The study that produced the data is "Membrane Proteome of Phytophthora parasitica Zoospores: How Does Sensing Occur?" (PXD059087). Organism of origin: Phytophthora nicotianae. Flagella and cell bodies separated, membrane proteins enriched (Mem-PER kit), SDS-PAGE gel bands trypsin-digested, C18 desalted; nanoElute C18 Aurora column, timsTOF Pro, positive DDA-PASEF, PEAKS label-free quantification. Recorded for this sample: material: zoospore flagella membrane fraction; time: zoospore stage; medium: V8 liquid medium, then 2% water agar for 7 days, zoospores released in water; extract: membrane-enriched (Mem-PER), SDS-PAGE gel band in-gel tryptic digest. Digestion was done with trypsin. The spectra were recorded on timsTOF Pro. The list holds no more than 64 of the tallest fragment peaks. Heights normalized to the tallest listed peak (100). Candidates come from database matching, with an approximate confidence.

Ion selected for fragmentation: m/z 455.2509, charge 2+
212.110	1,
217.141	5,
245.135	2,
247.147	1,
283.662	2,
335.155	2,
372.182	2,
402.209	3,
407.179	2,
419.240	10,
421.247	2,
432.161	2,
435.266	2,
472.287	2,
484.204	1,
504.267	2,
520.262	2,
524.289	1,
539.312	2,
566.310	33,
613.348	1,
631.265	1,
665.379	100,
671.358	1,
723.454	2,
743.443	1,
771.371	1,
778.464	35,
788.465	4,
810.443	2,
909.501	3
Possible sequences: {"MLVFPFR": "90%"}
PTMs: none
Chemical formula: C45H68N10O8S
Precursor error: -7.7 ppm
Intensity explained: 85%
Backbone bonds with an ion: 4 of 6
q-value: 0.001
Measured neutral mass: 908.487 Da
What each peak is:
212.110	1 unassigned,
217.141	5 a_2,
245.135	2 b_2,
247.147	1 int VF,
283.662	2 y_4++,
335.155	2 unassigned,
372.182	2 unassigned,
402.209	3 y_3-NH3,
407.179	2 unassigned,
419.240	10 y_3,
421.247	2 unassigned,
432.161	2 unassigned,
435.266	2 unassigned,
472.287	2 unassigned,
484.204	1 unassigned,
504.267	2 unassigned,
520.262	2 unassigned,
524.289	1 unassigned,
539.312	2 unassigned,
566.310	33 y_4,
613.348	1 unassigned,
631.265	1 unassigned,
665.379	100 y_5,
671.358	1 unassigned,
723.454	2 unassigned,
743.443	1 unassigned,
771.371	1 unassigned,
778.464	35 y_6,
788.465	4 unassigned,
810.443	2 unassigned,
909.501	3 parent